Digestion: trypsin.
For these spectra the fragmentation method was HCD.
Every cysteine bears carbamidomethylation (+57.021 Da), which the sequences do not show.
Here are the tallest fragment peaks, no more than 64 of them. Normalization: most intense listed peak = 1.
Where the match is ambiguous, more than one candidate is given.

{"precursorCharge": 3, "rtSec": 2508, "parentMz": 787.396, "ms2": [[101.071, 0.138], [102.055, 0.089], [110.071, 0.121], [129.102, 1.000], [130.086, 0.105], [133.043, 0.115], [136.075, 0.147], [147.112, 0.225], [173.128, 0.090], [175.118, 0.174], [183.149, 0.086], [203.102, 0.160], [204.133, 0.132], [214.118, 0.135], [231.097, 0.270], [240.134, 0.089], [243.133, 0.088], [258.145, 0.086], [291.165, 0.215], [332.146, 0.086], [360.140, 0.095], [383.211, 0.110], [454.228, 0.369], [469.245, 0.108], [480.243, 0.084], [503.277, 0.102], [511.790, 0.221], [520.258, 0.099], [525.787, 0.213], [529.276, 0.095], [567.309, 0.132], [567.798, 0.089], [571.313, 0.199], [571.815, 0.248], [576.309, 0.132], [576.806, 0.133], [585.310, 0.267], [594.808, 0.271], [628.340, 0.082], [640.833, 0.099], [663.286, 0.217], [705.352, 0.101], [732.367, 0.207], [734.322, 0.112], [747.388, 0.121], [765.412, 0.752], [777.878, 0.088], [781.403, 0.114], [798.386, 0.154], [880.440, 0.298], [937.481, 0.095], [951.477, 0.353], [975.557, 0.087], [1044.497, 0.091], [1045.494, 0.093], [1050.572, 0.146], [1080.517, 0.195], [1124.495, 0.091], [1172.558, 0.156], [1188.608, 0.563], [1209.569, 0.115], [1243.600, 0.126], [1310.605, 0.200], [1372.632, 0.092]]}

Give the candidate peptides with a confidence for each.
VNKTHSVNGITEEADPTIYSGK
Probability correct: 99%

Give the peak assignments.
Imm-E = 102.055, Imm-H = 110.071, y1-H2O = 129.102, y1-NH3 = 130.086, Imm-Y = 136.075, y1 = 147.112, internal TE-CO = 203.102, y2 = 204.133, b2 = 214.118, internal TE = 231.097, y3 = 291.165, internal TEE = 360.140, y7 2+ = 383.211, y4 = 454.228, b9 2+ = 469.245, b10 2+ = 525.787, y5 = 567.309, b11-NH3 2+ = 567.798, b11 2+ = 576.309, b11 2+ 13C = 576.806, b12 2+ = 640.833, b13 2+ = 705.352, y7 = 765.412, b15 2+ = 798.386, y8 = 880.440, b9 = 937.481, y9 = 951.477, b10 = 1050.572, y10 = 1080.517, y11 = 1209.569, y12 = 1310.605